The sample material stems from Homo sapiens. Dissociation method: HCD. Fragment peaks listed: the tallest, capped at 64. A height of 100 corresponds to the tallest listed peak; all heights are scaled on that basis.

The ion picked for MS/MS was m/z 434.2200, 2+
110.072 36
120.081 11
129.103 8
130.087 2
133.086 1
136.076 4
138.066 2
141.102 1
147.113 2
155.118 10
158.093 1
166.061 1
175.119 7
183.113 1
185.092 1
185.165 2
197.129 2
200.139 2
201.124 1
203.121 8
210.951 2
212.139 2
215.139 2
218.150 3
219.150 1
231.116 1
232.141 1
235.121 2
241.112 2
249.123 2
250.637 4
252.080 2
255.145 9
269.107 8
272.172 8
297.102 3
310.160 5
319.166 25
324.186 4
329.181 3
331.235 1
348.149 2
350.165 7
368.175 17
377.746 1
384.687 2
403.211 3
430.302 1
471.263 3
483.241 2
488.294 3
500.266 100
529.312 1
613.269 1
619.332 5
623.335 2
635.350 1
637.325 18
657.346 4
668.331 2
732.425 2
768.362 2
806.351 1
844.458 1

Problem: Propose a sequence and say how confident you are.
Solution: {"VMHPMPR": "confident"}

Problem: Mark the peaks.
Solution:
ion	m/z
y1	175.12
y2	272.17
y3	403.21
y4	500.27
y4^2	250.64
y5	637.33
y5^2	319.17
y6	768.36
y6^2	384.69
b2	231.12
b3	368.18
y1-NH3	158.09
y2-NH3	255.15
y4-NH3	483.24
b3-H2O	350.17
a2	203.12
int(HP)	235.12
int(MH-CO)	241.11
int(MH)	269.11
Imm-H	110.07

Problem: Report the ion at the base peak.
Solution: At m/z 500.266: y4, corresponding to the last 4 residues (PMPR), charge 1+.

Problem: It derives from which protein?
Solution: Multifunctional protein CAD (CAD, P27708), residues 2181 to 2187.